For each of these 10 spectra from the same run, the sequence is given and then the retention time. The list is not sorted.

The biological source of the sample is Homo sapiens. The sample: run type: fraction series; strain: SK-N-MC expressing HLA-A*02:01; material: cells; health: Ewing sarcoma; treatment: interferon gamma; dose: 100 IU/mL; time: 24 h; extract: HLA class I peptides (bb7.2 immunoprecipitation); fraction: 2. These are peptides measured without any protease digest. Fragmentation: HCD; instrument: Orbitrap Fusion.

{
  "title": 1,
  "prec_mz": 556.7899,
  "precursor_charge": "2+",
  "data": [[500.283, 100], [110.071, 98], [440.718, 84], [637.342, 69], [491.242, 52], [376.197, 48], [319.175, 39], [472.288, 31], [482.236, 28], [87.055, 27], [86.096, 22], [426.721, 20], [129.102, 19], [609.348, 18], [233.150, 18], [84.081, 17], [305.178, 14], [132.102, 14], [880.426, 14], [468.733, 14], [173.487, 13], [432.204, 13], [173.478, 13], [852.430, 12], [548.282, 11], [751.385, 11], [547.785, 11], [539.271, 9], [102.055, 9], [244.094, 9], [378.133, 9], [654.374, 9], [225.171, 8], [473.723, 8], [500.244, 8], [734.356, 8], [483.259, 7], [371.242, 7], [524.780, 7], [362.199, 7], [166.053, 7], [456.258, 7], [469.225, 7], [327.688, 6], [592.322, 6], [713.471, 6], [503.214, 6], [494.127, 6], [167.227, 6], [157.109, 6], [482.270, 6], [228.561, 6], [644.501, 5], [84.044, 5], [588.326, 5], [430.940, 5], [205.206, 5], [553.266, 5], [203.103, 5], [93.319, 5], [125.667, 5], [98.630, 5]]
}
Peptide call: RLTEHNETI (confident, 99%)
Labelled peaks: 84.044 immonium E-18, 86.096 immonium L/I, 87.055 immonium N, 102.055 immonium E, 110.071 immonium H, 132.102 y1, 233.150 y2, 244.094 int(NE), 319.175 b5^2, 371.242 b3, 376.197 b6^2, 432.204 b7-17^2, 440.718 b7^2, 472.288 a4, 482.236 b8-18^2, 482.270 b4-18, 483.259 b4-17, 491.242 b8^2, 500.283 b4, 547.785 parent-18^2, 548.282 parent-18^2 iso1, 609.348 a5, 637.342 b5, 734.356 b6-17, 751.385 b6, 852.430 a7, 880.426 b7
Retention time: 26.9 min

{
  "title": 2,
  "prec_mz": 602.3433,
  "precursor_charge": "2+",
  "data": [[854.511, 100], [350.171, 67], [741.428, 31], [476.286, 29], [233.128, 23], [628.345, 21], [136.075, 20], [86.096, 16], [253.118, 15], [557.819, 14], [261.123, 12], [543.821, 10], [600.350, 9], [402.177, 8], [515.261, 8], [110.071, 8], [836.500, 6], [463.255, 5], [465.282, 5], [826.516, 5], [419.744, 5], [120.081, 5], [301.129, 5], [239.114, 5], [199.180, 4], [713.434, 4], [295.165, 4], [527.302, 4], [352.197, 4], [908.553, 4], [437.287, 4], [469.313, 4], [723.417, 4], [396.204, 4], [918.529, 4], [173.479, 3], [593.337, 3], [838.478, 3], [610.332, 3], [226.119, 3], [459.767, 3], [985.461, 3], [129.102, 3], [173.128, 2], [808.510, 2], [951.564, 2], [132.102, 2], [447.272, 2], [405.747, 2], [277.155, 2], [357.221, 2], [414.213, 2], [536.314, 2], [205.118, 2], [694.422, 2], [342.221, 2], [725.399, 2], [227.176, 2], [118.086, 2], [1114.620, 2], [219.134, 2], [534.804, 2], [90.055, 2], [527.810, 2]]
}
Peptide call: LLTHYLLPYA (confident, 99%)
Labelled peaks: 86.096 immonium L/I, 90.055 y1, 110.071 immonium H, 136.075 immonium Y, 199.180 a2, 227.176 b2, 233.128 int(PY-28), 239.114 int(TH), 253.118 y2, 261.123 int(PY), 277.155 int(YL), 301.129 int(HY), 350.171 y3, 352.197 int(LTH), 402.177 int(THY), 414.213 int(HYL), 437.287 a4, 447.272 b4-18, 463.255 y4, 465.282 b4, 476.286 b8^2, 515.261 int(LTHY), 557.819 b9^2, 593.337 parent-18^2, 600.350 a5, 610.332 b5-18, 628.345 b5, 713.434 a6, 723.417 b6-18, 741.428 b6, 826.516 a7, 836.500 b7-18, 854.511 b7, 951.564 b8, 1114.620 b9
Retention time: 83.9 min

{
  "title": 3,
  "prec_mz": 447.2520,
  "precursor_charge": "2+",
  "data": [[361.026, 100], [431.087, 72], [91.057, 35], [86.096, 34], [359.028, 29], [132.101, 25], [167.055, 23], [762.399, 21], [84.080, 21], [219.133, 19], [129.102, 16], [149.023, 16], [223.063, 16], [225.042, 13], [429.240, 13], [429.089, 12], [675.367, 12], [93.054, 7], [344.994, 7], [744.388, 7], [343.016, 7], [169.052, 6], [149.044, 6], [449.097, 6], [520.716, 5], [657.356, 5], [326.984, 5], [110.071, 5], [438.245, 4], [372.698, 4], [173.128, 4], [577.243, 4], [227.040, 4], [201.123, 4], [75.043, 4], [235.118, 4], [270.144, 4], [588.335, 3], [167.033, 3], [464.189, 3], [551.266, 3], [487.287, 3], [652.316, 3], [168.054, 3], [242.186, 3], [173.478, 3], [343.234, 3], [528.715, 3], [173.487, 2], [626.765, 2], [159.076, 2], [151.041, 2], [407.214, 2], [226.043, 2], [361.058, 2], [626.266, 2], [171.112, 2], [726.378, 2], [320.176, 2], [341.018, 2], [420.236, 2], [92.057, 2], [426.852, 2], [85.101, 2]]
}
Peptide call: KLTGSTSSL (confident, 99%)
Labelled peaks: 84.080 immonium K-17, 86.096 immonium L/I, 132.101 y1, 201.123 y2-18, 219.133 y2, 242.186 b2, 343.234 b3, 372.698 b8-18^2, 407.214 y4, 438.245 parent-18^2, 487.287 b5, 551.266 y6, 588.335 b6, 652.316 y7, 657.356 b7-18, 675.367 b7, 744.388 b8-18, 762.399 b8
Retention time: 30.6 min

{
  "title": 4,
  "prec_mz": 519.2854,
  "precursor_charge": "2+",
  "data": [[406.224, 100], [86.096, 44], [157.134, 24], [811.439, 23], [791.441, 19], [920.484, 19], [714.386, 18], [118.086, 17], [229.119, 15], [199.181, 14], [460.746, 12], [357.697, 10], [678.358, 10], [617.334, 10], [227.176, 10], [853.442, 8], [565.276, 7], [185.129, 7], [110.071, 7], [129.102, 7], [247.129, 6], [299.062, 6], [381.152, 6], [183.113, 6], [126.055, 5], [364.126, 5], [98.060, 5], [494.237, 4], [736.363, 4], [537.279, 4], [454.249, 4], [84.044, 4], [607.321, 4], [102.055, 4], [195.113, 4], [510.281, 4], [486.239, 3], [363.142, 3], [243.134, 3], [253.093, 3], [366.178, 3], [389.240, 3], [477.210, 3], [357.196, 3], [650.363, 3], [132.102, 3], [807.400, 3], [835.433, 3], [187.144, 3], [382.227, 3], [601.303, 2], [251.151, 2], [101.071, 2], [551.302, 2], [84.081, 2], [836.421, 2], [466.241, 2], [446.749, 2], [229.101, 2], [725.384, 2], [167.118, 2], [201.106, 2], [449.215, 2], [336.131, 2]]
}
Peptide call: AIQDHLLEV (confident, 99%)
Labelled peaks: 84.044 immonium E-18, 86.096 immonium L/I, 101.071 immonium Q, 102.055 immonium E, 110.071 immonium H, 118.086 y1, 157.134 a2, 167.118 b2-18, 185.129 b2, 229.119 y2-18, 247.129 y2, 366.178 int(DHL), 381.152 int(QDH), 460.746 b8^2, 494.237 int(IQDH), 510.281 parent-18^2, 537.279 a5, 565.276 b5, 650.363 a6, 678.358 b6, 725.384 y6, 791.441 b7, 835.433 y7-18, 836.421 y7-17, 853.442 y7, 920.484 b8
Retention time: 66.5 min

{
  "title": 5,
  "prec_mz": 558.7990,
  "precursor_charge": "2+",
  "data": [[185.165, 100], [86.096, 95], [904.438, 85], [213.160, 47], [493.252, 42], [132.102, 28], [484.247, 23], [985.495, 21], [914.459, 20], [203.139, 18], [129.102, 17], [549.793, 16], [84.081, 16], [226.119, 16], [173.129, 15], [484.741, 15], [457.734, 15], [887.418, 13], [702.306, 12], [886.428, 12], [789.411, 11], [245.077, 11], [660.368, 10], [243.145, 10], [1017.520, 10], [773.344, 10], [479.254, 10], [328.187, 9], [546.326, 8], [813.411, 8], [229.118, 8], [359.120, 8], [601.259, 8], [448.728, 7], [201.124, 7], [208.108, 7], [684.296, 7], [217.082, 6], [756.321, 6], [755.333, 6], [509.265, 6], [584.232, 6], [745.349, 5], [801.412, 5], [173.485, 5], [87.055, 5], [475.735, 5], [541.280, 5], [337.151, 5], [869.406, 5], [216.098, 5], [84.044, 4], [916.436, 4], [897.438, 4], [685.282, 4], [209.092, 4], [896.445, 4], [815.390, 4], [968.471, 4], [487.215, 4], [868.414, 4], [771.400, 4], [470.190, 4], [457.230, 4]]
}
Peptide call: VLDENKNTAL (confident, 99%)
Labelled peaks: 84.044 immonium E-18, 84.081 immonium K-17, 86.096 immonium L/I, 87.055 immonium N, 132.102 y1, 185.165 a2, 201.124 int(LD-28), 203.139 y2, 213.160 b2, 216.098 int(NT), 217.082 int(DE-28), 229.118 int(LD), 243.145 int(NK), 245.077 int(DE), 328.187 b3, 359.120 int(DEN), 448.728 b8-18^2, 457.230 b4, 457.734 b8^2, 484.247 b9-18^2, 484.741 b9-17^2, 487.215 int(DENK), 493.252 b9^2, 509.265 y9^2, 546.326 y5, 549.793 parent-18^2, 660.368 y6, 771.400 y7-18, 789.411 y7, 813.411 b7, 886.428 y8-18, 887.418 y8-17, 896.445 b8-18, 897.438 b8-17, 904.438 y8, 914.459 b8, 968.471 b9-17, 985.495 b9, 1017.520 y9
Retention time: 36.3 min

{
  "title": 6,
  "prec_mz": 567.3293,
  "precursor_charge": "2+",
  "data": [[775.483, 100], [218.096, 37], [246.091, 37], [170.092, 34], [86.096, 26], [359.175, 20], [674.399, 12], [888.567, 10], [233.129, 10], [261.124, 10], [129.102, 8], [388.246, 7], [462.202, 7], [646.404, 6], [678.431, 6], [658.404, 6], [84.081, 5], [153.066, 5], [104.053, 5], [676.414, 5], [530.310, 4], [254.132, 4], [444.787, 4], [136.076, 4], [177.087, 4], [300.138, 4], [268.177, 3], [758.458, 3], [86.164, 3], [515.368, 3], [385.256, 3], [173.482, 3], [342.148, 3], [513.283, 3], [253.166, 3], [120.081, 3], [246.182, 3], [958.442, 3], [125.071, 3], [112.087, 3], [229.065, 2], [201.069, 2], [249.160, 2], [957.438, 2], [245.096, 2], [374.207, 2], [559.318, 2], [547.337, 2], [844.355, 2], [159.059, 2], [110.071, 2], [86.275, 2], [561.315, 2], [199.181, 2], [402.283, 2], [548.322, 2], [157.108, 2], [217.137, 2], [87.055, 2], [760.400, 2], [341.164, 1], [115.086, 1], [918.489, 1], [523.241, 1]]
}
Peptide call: NMIPYLRKV (confident, 99%)
Labelled peaks: 84.081 immonium K-17, 86.096 immonium L/I, 87.055 a1, 104.053 immonium M, 112.087 immonium R-17, 136.076 immonium Y, 218.096 a2, 229.065 b2-17, 233.129 int(PY-28), 246.091 b2, 246.182 y2, 261.124 int(PY), 341.164 b3-18, 342.148 b3-17, 359.175 b3, 374.207 int(IPY), 385.256 y3-17, 388.246 y6^2, 402.283 y3, 444.787 y7^2, 515.368 y4, 530.310 int(PYLR), 658.404 int(PYLRK), 678.431 y5, 758.458 y6-17, 775.483 y6, 888.567 y7
Likely also present: RIFGSIPM[Oxidation]QA, charge 2, m/z 568.30; its peaks: 462.202 y4, 561.315 b5, 674.399 b6, 918.489 b8
Retention time: 55.6 min

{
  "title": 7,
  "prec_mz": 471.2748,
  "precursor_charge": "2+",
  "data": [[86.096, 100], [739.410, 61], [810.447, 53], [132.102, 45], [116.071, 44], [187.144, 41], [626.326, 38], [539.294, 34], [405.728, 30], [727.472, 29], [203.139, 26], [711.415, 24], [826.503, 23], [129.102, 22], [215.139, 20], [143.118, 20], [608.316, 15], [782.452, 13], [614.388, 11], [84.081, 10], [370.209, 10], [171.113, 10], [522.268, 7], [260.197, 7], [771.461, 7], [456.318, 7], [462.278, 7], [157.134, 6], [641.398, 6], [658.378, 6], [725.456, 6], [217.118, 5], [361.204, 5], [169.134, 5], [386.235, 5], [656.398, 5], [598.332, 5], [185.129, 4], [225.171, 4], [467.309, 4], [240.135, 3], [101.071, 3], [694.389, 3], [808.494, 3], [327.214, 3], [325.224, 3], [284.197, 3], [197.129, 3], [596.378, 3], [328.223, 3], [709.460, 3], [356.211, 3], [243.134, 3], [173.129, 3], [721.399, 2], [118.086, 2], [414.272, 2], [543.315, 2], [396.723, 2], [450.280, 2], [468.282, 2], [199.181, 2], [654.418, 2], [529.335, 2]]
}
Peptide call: RLGPDSLAL (confident, 99%)
Labelled peaks: 86.096 immonium L/I, 132.102 y1, 143.118 int(LG-28), 171.113 int(LG), 185.129 y2-18, 203.139 y2, 327.214 b3, 361.204 b7-18^2, 370.209 b7^2, 396.723 b8-18^2, 405.728 b8^2, 522.268 b5-17, 539.294 b5, 598.332 a6, 608.316 b6-18, 626.326 b6, 711.415 a7, 721.399 b7-18, 739.410 b7, 782.452 a8, 810.447 b8
Likely also present: TLIGTPVKI, charge 2, m/z 471.31; its peaks: 215.139 b2, 260.197 y2, 328.223 b3, 456.318 y4, 614.388 y6, 727.472 y7
Retention time: 65.1 min

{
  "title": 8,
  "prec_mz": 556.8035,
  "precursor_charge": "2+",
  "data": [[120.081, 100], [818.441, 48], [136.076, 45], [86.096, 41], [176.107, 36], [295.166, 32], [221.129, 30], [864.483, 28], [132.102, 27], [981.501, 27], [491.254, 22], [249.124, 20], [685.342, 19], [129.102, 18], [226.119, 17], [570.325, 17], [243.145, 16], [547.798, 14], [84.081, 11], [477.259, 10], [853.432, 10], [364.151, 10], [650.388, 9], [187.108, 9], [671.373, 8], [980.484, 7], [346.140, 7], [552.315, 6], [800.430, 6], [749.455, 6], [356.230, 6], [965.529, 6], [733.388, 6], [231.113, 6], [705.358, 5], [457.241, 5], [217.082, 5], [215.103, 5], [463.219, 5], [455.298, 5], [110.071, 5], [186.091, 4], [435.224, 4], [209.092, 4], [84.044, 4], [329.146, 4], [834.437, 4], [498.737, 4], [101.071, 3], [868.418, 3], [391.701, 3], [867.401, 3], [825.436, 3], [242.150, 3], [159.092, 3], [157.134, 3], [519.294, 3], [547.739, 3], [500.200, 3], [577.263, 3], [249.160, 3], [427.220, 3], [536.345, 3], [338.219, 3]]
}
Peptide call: FTDVNKIYL (confident, 99%)
Labelled peaks: 84.081 immonium K-17, 86.096 immonium L/I, 120.081 immonium F, 132.102 y1, 136.076 immonium Y, 187.108 int(DV-28), 215.103 int(DV), 217.082 int(TD), 221.129 a2, 231.113 b2-18, 243.145 int(NK), 249.124 b2, 295.166 y2, 329.146 int(DVN), 346.140 b3-18, 356.230 int(NKI), 364.151 b3, 435.224 a4, 455.298 int(VNKI), 457.241 int(DVNK), 463.219 b4, 491.254 b8^2, 519.294 int(NKIY), 536.345 y4, 547.798 parent-18^2, 577.263 b5, 650.388 y5, 705.358 b6, 749.455 y6, 800.430 b7-18, 818.441 b7, 864.483 y7, 965.529 y8, 981.501 b8
Retention time: 66.3 min

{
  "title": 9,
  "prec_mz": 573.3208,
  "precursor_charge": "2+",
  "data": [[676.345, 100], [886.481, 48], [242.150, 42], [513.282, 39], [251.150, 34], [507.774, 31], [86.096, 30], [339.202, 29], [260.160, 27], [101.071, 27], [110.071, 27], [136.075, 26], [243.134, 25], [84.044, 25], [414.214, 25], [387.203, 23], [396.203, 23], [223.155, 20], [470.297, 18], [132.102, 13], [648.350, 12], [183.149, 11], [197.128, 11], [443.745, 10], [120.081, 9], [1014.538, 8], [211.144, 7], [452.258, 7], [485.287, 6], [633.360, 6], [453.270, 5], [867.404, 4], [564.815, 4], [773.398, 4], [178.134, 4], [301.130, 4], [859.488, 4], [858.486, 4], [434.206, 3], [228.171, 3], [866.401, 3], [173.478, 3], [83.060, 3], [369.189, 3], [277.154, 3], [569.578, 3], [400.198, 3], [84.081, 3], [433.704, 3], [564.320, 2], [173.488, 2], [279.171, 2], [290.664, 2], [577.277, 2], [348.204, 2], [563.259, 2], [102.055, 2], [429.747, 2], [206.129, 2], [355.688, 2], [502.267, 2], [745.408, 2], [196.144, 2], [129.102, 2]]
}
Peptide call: HLYVYPLQL (confident, 99%)
Labelled peaks: 84.044 immonium Q-17, 86.096 immonium L/I, 101.071 immonium Q, 110.071 immonium H, 132.102 y1, 136.075 immonium Y, 183.149 int(PL-28), 211.144 int(PL), 223.155 a2, 242.150 y2-18, 243.134 y2-17, 251.150 b2, 260.160 y2, 277.154 int(LY), 339.202 int(PLQ), 387.203 b6^2, 396.203 b3-18, 414.214 b3, 443.745 b7^2, 453.270 y4-17, 470.297 y4, 485.287 a4, 502.267 int(YPLQ), 507.774 b8^2, 513.282 b4, 564.320 parent-18^2, 633.360 y5, 648.350 a5, 676.345 b5, 745.408 a6, 773.398 b6, 858.486 a7, 859.488 a7 iso1, 886.481 b7, 1014.538 b8
Retention time: 85.5 min

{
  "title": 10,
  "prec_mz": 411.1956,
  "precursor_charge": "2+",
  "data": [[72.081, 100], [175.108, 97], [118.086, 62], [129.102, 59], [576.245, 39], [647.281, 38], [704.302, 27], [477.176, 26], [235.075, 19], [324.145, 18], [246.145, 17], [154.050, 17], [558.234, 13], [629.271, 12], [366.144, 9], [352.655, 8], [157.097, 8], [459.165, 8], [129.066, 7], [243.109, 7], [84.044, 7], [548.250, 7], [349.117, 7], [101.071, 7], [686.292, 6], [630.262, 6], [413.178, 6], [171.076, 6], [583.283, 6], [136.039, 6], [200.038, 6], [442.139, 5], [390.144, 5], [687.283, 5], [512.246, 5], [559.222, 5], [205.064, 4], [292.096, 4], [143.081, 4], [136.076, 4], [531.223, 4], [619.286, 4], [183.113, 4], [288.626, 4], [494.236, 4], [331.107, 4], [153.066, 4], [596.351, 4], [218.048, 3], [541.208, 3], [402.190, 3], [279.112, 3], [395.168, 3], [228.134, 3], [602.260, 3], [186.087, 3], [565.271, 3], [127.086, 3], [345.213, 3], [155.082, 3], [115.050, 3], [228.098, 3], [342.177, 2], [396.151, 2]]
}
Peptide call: SM[Oxidation]GGQVAGV (confident, 99%)
Labelled peaks: 72.081 immonium V, 84.044 immonium Q-17, 101.071 immonium Q, 115.050 int(GG), 118.086 y1, 129.066 int(AG), 157.097 y2-18, 171.076 b2-64, 175.108 y2, 186.087 int(GQ), 205.064 int(M[Oxidation]G), 228.098 b3-64, 228.134 y3-18, 235.075 b2, 243.109 int(GGQ), 246.145 y3, 292.096 b3, 331.107 b4-18, 342.177 int(GGQV), 345.213 y4, 349.117 b4, 390.144 int(M[Oxidation]GGQ), 402.190 parent-18^2, 413.178 b5-64, 459.165 b5-18, 477.176 b5, 512.246 b6-64, 548.250 a6, 558.234 b6-18, 559.222 b6-17, 576.245 b6, 583.283 b7-64, 619.286 a7, 629.271 b7-18, 647.281 b7, 686.292 b8-18, 687.283 b8-17, 704.302 b8
Retention time: 32.2 min